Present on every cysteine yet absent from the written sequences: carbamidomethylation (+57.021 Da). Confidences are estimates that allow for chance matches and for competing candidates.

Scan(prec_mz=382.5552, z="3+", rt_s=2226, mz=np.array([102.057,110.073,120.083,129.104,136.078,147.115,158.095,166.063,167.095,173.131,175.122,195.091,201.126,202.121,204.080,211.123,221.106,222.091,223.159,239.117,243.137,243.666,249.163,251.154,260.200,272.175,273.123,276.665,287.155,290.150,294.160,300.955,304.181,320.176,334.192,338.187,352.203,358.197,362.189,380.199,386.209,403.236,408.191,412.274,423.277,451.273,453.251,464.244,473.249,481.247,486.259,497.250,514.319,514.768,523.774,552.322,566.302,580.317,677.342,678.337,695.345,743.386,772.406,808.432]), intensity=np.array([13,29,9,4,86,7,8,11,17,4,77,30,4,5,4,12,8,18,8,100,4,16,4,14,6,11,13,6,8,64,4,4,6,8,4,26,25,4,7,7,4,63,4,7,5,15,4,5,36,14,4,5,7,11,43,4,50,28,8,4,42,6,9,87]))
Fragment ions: 102.057: Imm-E, 120.083: Imm-F, 129.104: y1-H2O, 147.115: y1, 260.200: y2, 287.155: b2-NH3, 304.181: b2, 358.197: y3-NH3, 486.259: y4-NH3, 514.319: b4
Best candidate: FRPLEQDIK 0.90
Modified residues: none | Molecular formula: C52H84N14O15 | Theoretical neutral mass: 1144.6241 Da | Explained intensity: 6% | Bonds covered: 4 of 8 | Protein: Anaerobic ribonucleoside-triphosphate reductase (nrdD, A0A291BWD3) | Residues: 7-15 | Protein's organism: Brochothrix thermosphacta

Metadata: Experimental condition: material: bacterial cells; medium: meat simulation medium; time: exponential growth phase. Enzyme: trypsin. Instrument used: Q Exactive HF-X. Fragmentation used: HCD.